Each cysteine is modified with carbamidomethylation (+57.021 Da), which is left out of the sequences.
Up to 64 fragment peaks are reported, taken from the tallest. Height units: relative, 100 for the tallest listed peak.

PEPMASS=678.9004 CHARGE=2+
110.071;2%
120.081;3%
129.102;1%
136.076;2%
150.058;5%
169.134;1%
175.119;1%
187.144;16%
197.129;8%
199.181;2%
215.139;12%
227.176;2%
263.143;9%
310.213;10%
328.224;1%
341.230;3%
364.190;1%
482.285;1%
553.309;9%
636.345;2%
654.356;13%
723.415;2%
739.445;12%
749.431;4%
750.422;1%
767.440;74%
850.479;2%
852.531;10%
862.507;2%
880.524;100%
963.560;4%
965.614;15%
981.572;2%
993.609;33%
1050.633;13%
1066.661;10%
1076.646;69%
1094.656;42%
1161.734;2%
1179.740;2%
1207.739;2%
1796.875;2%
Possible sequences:
* AIRPDTILITIM - 0.99
PTMs: none | Chemical formula: C61H109N15O17S | Theoretical neutral mass: 1355.7847 Da | Precursor error: +1.2 ppm | Bonds covered: 8 of 11 | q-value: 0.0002 | Peptide ends: one end was not made by the enzyme | Order not shown by the fragments: A1-R3, P4-D5
Labelled peaks:
ion	m/z
y1	150.06
TI-CO internal	187.14
TI-H2O internal	197.13
IL-CO internal	199.18
TI internal	215.14
IL internal	227.18
y2	263.14
TIL-H2O internal	310.21
TIL internal	328.22
b3	341.23
y3	364.19
b5	553.31
b6-H2O	636.35
b6	654.36
a7	739.45
b7-H2O	749.43
b7	767.44
a8	852.53
b8-H2O	862.51
b8	880.52
a9	965.61
b9	993.61
a10	1066.66
b10-H2O	1076.65
b10	1094.66
a11	1179.74
b11	1207.74

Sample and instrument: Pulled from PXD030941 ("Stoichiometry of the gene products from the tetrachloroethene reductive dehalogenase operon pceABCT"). The proteins were cleaved with trypsin. Which instrument? Orbitrap Exploris 480.